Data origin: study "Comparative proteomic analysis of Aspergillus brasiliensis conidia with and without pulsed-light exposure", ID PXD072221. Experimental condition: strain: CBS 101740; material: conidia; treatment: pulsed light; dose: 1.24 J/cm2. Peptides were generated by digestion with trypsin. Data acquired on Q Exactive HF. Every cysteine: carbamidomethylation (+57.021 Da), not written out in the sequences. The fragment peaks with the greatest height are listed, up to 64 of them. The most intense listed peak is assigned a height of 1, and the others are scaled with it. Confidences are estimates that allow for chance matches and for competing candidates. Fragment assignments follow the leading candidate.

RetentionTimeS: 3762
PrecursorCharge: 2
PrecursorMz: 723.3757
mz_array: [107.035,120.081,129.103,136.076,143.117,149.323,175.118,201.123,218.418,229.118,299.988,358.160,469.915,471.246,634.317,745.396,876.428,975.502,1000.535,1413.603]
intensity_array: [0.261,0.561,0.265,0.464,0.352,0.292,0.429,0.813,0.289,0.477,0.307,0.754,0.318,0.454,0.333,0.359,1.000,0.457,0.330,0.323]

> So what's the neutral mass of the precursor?
The expression (m/z − 1.00728) × 2 evaluates to 1444.737 Da.

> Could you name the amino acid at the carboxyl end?
The residue is arginine (R).

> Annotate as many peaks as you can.
y_1	175.118
a_2	201.123
b_2	229.118
b_3	358.160
b_4	471.246
y_7	745.396
y_8	876.428
y_9	975.502

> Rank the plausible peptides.
DIELVMAQANVSR
How sure: high

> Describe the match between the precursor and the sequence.
Referenced to the computed m/z of 723.3745, the error is +1.7 ppm.

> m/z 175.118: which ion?
Ion y_1 is the peak at m/z 175.118: the last residue (R), charge 1+.

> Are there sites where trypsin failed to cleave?
It has none.